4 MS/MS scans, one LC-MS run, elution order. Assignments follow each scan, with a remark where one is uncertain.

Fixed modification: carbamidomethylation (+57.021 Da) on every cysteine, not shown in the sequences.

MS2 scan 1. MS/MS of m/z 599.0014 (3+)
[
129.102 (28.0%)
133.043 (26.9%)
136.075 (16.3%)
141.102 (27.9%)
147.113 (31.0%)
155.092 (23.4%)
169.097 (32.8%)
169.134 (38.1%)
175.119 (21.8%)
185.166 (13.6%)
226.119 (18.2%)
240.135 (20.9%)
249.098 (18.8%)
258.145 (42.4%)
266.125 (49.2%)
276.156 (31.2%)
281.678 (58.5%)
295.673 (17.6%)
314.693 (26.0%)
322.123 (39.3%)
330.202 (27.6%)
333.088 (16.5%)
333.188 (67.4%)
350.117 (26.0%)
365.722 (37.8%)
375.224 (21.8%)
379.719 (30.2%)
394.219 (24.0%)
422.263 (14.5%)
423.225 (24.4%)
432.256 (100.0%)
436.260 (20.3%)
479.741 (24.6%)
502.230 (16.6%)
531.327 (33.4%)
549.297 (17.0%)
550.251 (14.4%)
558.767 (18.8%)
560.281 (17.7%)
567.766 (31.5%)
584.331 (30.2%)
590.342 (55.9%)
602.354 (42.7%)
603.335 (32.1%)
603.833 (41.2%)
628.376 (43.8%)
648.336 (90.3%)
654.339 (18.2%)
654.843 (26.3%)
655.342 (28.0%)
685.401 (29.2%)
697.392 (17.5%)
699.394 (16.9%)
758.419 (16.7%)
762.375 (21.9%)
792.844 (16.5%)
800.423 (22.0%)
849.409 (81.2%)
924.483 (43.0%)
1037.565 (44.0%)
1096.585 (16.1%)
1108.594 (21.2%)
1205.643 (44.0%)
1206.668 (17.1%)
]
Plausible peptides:
#1 HQKPVPALN(-nh3)QPGGIVEK | 65%
#2 HQKPVPALNQ(-nh3)PGGIVEK | 5%
Positional isomers that this scan does not fully resolve.
Explained peaks (top candidate): 129.102 [y1-H2O] | 147.113 [y1] | 249.098 [b2-NH3] | 258.145 [y2-H2O] | 266.125 [b2] | 276.156 [y2] | 295.673 [b5^2] | 375.224 [y3] | 379.719 [b7^2] | 394.219 [b3] | 436.260 [b8^2] | 584.331 [y6-H2O] | 590.342 [b5] | 602.354 [y6] | 603.335 [y12^2] | 603.833 [y12^2 isotope] | 654.339 [b13^2] | 654.843 [b13^2 isotope] | 655.342 [b13^2 2nd isotope] | 699.394 [y7] | 758.419 [b7] | 924.483 [y9] | 1037.565 [y10] | 1096.585 [b10] | 1108.594 [y11] | 1205.643 [y12]

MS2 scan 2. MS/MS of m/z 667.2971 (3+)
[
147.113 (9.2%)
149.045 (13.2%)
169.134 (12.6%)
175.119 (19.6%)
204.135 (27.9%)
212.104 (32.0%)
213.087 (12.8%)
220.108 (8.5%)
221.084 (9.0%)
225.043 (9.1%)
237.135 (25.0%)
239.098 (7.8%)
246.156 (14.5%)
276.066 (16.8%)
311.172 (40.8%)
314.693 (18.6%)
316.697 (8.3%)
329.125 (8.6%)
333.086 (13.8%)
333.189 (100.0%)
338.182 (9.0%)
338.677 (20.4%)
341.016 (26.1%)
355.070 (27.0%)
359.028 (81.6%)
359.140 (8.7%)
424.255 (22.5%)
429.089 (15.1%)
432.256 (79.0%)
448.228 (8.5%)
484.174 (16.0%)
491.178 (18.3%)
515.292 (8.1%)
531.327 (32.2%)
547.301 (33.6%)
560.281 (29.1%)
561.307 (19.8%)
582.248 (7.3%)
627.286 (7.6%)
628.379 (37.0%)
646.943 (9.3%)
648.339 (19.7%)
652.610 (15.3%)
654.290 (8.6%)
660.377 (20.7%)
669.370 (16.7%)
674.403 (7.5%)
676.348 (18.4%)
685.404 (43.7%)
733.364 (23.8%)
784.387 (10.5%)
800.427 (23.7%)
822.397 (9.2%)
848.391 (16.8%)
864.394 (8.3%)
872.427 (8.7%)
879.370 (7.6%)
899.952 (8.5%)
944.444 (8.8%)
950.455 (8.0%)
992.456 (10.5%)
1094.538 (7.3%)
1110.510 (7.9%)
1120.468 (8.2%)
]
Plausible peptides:
#1 RSCREGVCGSDGLNMNGK at M+3 | 50%
Explained peaks: 147.113 [y1] | 204.135 [y2] | 338.677 [y6^2] | 560.281 [b4] | 676.348 [y6] | 733.364 [y7] | 848.391 [y8] | 992.456 [y10]

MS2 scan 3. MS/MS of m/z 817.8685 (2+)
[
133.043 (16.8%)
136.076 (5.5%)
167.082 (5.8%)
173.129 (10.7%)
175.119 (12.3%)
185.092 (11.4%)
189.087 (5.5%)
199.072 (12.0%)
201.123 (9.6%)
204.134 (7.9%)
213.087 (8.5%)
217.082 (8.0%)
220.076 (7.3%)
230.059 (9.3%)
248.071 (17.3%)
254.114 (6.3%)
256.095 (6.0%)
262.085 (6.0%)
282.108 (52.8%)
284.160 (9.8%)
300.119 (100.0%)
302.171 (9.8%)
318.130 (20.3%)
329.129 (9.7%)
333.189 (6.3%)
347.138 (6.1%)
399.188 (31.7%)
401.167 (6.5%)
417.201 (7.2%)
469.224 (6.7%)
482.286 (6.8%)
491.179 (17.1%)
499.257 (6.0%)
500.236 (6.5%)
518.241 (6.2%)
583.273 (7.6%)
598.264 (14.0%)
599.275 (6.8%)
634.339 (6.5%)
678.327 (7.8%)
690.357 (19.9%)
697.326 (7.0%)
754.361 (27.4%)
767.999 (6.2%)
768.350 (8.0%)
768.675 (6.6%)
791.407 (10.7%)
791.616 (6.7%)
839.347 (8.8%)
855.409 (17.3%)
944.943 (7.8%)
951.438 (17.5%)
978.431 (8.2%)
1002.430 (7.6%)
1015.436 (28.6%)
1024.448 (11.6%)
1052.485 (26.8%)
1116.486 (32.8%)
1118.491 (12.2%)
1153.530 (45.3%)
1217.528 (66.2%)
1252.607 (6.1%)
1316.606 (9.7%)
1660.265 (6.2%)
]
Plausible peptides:
#1 ETAKSTCTGVEM(ox)FR at M+2 | 90%
Explained peaks: 133.043 [immonium C(cam)] | 175.119 [y1] | 213.087 [b2-H2O] | 469.224 [y3] | 499.257 [b5-H2O] | 500.236 [b5-NH3] | 518.241 [b10^2] | 598.264 [y4] | 690.357 [y6-CH4SO] | 697.326 [y5] | 754.361 [y6] | 791.407 [y7-CH4SO] | 855.409 [y7] | 951.438 [y8-CH4SO] | 1015.436 [y8] | 1052.485 [y9-CH4SO] | 1116.486 [y9]

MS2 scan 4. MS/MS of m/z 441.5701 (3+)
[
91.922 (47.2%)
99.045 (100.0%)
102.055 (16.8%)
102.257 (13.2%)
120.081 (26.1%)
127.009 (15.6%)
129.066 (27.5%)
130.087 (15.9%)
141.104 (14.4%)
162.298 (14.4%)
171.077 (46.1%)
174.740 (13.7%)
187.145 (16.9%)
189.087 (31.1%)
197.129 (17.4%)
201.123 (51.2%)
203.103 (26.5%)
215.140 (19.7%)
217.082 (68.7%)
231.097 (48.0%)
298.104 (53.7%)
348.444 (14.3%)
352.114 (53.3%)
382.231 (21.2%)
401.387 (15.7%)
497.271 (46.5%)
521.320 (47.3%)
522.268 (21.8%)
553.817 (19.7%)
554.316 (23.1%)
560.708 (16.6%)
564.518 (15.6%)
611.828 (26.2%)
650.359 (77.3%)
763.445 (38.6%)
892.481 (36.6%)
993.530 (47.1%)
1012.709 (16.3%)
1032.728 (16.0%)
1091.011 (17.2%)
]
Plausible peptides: no peptide assigned

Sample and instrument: The protease used was trypsin. How were the spectra acquired? On Q Exactive, using HCD.